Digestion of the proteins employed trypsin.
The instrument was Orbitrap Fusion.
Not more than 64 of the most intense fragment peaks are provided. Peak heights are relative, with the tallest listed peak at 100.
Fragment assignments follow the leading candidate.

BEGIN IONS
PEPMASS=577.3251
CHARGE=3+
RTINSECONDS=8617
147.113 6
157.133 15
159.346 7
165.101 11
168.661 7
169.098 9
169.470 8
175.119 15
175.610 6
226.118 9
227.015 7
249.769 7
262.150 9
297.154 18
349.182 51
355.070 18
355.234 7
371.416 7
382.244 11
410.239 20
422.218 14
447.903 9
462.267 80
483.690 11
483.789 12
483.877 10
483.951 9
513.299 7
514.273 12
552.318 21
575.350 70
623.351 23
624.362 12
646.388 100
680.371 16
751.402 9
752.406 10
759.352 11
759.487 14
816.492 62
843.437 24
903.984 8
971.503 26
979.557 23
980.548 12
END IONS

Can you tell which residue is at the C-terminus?
Arginine, R.

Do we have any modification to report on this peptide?
None to report.

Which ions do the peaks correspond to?
175.119 is y(1), 262.150 is y(2), 349.182 is y(3), 462.267 is y(4), 575.350 is y(5), 646.388 is y(6), 816.492 is y(8), 979.557 is y(9), 226.118 is b(3), 297.154 is b(4), 410.239 is b(5), 680.371 is b(9), 751.402 is b(10), 971.503 is b(12), 552.318 is y(11)-H2O²⁺, 623.351 is y(13)-H2O²⁺, 382.244 is a(5), 169.098 is internal AP, 355.234 is internal GIAL

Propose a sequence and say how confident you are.
#1 GAPAIGAAAAYGIALLSSR	confident

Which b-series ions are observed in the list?
b3, b4, b5, b9, b10 and b12.

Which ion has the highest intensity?
m/z 646.388 represents y(6), namely the last 6 residues (ALLSSR), charge 1+.

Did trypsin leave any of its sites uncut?
Missed cleavages: none.